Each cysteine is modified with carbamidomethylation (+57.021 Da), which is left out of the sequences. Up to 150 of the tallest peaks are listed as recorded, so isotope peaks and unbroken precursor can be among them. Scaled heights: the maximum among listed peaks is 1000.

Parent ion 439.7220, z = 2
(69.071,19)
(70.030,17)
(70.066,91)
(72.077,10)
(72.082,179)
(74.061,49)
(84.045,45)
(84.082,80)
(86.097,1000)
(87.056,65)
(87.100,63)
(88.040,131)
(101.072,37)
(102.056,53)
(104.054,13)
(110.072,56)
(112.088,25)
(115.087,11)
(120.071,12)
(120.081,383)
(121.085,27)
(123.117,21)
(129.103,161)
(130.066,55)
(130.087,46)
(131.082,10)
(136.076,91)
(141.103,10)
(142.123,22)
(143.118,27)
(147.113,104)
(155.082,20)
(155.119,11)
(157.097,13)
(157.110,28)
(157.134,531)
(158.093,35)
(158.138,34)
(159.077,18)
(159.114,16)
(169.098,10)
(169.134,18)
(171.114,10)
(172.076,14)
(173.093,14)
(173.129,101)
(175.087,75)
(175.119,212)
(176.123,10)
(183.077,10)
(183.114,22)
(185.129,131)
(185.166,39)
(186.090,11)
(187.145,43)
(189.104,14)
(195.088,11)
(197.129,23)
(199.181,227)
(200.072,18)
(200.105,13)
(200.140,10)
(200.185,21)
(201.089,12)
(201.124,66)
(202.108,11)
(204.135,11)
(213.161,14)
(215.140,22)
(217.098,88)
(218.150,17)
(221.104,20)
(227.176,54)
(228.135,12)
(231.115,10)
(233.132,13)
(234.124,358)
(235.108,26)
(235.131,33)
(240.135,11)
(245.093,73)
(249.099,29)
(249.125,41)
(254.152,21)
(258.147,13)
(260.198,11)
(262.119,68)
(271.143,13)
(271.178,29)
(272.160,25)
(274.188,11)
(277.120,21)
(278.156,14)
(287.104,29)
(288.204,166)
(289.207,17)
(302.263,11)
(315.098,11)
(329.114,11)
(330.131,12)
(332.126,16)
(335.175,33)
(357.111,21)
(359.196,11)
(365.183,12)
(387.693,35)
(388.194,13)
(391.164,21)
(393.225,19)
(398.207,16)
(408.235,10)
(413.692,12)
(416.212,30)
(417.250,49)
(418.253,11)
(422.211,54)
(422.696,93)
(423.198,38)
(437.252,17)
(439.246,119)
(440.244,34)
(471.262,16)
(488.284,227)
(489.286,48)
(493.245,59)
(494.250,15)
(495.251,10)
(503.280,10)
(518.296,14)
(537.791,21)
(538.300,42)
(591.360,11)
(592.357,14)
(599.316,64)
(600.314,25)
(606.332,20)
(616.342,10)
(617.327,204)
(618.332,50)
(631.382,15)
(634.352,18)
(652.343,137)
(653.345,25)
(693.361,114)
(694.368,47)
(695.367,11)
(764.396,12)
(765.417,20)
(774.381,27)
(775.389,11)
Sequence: NFEAELR
Estimated probability: 0.99
Not ruled out: -
Formula: C38H59N11O13
Monoisotopic mass: 877.4294 Da
Precursor error: +0.1 ppm
Species: Ectocarpus siliculosus
Observed mass: 877.429 Da
Stretches of unproven order: none
Peak assignments: 84.045: imm(E-18) | 86.097: imm(L/I) | 87.056: a_1 | 87.100: imm(L/I) 13C | 102.056: imm(E) | 112.088: imm(R-17) | 120.081: imm(F) | 121.085: imm(F) 13C | 157.110: y_1-18 | 158.093: y_1-17 | 173.093: int EA-28 | 175.119: y_1 | 176.123: y_1 13C | 183.077: int EA-18 | 201.089: int EA | 234.124: a_2 | 245.093: b_2-17 | 249.125: int FE-28 | 262.119: b_2 | 271.178: y_2-17 | 277.120: int FE | 288.204: y_2 | 289.207: y_2 13C | 330.131: int EAE | 391.164: b_3 | 417.250: y_3 | 418.253: y_3 13C | 471.262: y_4-17 | 488.284: y_4 | 489.286: y_4 13C | 599.316: y_5-18 | 600.314: y_5-18 13C | 617.327: y_5 | 618.332: y_5 13C | 764.396: y_6

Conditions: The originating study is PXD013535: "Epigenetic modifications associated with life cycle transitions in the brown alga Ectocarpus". Derived from Ectocarpus siliculosus. Experimental condition: strain: Ec32; material: histones from isolated nuclei; extract: acid-extracted histones, SDS-PAGE gel band, protease digest. The proteins underwent trypsin digestion. Acquired on Q Exactive HF-X with HCD.